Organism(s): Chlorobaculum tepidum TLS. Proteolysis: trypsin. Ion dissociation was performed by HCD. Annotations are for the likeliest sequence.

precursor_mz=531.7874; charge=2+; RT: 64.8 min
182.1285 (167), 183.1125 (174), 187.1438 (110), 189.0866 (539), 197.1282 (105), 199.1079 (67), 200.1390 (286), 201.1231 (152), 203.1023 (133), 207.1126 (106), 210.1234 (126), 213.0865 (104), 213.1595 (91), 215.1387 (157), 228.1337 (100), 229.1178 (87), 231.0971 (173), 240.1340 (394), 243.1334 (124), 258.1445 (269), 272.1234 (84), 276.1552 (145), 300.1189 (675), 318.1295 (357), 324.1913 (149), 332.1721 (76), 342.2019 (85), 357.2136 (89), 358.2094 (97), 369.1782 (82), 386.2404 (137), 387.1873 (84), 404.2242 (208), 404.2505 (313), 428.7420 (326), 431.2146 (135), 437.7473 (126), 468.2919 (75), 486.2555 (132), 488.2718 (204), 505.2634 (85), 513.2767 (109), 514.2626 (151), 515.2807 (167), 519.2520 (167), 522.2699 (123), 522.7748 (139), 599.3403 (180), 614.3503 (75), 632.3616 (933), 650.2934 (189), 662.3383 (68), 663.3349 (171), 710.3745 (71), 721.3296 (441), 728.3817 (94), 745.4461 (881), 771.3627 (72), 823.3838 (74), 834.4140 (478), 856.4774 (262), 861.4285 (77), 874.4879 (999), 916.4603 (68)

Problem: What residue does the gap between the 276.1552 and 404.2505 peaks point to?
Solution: They sit 128.0953 apart, and that matches lysine (K) (residue mass 128.0950).

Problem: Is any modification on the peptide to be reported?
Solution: Negative.

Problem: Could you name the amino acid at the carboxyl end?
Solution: The residue is lysine (K).

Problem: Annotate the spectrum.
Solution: y2 +EK (276.1552); y3 +K (404.2505); y5 +VE (632.3616); y6 +L (745.4461); y7 +E (874.4879); y7++ (437.7473); y8++ +T (488.2718); b2 +ST (189.0866); b3 +E (318.1295); b4 +L (431.2146); b8 (916.4603); y2-H2O (258.1445); y3-H2O (386.2404); y4-H2O (515.2807); y5-H2O (614.3503); y7-H2O (856.4774); y7-H2O++ (428.7420); b3-H2O (300.1189); internal VE-CO (201.1231); internal TE-CO (203.1023); internal TE-H2O (213.0865); internal LV (213.1595); internal EL-CO (215.1387); internal VE (229.1178); internal TE (231.0971); internal EL (243.1334); internal ELV-H2O (324.1913); internal ELV (342.2019); internal VEK (357.2136); internal EKE-H2O (369.1782); internal EKE (387.1873); internal VEKE (486.2555)

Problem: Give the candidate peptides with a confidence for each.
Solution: STELVEKEK (confidence 99%)

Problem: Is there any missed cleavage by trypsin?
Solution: 1, namely after K7.

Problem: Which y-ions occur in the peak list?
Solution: y2, y3, y5, y6, y7 and y8.